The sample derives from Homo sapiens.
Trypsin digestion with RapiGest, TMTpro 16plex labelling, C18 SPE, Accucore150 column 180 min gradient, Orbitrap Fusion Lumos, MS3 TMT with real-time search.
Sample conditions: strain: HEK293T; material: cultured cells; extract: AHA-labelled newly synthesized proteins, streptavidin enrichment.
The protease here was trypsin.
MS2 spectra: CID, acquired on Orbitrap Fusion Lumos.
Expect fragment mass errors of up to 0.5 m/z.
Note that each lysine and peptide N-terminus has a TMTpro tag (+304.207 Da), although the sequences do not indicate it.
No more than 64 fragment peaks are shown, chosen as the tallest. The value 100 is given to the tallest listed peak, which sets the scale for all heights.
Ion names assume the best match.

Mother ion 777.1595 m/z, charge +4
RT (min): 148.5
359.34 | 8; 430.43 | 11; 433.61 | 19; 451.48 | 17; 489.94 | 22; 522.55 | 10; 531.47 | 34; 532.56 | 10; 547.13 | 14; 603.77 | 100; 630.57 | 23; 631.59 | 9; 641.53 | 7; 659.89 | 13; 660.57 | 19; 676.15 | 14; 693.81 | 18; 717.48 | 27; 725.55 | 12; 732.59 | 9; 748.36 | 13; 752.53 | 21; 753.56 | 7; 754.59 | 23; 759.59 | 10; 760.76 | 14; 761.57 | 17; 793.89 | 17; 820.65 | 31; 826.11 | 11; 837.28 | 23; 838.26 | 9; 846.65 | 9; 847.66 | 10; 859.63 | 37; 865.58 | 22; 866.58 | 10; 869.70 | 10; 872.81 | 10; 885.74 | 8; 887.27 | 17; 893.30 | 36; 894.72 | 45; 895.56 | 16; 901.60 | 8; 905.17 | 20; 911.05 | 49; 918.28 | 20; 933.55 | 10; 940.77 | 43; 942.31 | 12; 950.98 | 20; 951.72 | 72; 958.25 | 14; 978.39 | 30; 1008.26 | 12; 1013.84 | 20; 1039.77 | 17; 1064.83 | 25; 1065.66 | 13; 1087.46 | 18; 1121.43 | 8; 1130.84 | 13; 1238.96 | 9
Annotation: y3 at 359.34; y4 at 430.43; y5 at 531.47; y5 isotope at 532.56; y6 at 630.57; y6 isotope at 631.59; b5 at 752.53; b5 isotope at 753.56; y7 at 759.59; y16++ at 837.28; y8 at 846.65; b6 at 865.58; b6 isotope at 866.58; y17++ at 894.72; y9 at 933.55; b17++ at 1013.84; y20++ at 1064.83; b18++ at 1087.46; y21++ at 1121.43; b19++ at 1130.84; b21++ at 1238.96
Best match: DGAGFLINLIDSPGHVDFSSEVTAALR
Confidence: secure, 99%
Modifications: only the fixed ones | Formula: C132[13C]7H218N34[15N]2O44 | Error: -0.5 ppm | Cleavages seen: 13 of 26 | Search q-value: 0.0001 | Observed mass: 3104.609 Da | Order not fixed by the main ion series: D1-F5, N8-I10, S12-D17, A25-R27